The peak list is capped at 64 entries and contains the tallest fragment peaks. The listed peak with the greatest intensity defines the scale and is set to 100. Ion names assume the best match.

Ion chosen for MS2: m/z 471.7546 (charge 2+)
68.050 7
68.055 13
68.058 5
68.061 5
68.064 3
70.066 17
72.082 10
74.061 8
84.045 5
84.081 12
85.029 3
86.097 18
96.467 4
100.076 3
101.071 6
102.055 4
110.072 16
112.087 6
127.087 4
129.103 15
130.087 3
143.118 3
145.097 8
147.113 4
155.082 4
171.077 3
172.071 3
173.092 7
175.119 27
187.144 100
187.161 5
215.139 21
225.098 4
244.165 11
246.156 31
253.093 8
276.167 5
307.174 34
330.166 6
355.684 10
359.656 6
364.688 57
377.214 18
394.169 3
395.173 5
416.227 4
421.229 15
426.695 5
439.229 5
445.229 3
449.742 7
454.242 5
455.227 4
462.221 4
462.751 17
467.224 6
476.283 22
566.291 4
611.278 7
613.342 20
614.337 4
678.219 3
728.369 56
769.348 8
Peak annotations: 175.119 y(1) +R; 276.167 y(2) +T; 377.214 y(3) +T; 476.283 y(4) +V; 613.342 y(5) +H; 307.174 y(5)^2; 728.369 y(6) +D; 364.688 y(6)^2; 421.229 y(7)^2 +I; 215.139 b(2) +TI; 330.166 b(3) +D; 467.224 b(4) +H; 566.291 b(5) +V; 355.684 y(6)-18^2; 74.061 a(1); 187.144 a(2); 439.229 a(4); 462.751 p-18^2; 225.098 internal DH-28; 253.093 internal DH; 72.082 imm. V; 86.097 imm. L/I; 110.072 imm. H; 112.087 imm. R-17
Interpretation: TIDHVTTR
Chance of being right: 99%
Other contenders: none in contention
PTMs: none
Calculated mass: 941.4930 Da
Precursor mass error: +1.7 ppm
Bonds covered: 7 of 7
Measured neutral mass: 941.495 Da
Stretches of unproven order: none

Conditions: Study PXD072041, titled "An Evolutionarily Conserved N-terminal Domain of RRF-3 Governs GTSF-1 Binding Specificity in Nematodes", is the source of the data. Species listed for the study: Caenorhabditis briggsae and Pristionchus pacificus. The study tests whether the nematode GTSF-1 binds the RNA-dependent RNA polymerase RRF-3, rather than PIWI, across nematode species, and maps the binding domain. Immunoprecipitation with mass spectrometry of GTSF-1 from gravid adult lysates of C. briggsae and P. pacificus was compared with rabbit IgG control pull-downs or gtsf-1 deletion animals, with 4 biological replicates. Cleaved with trypsin. Which instrument and fragmentation? Q Exactive Plus and HCD.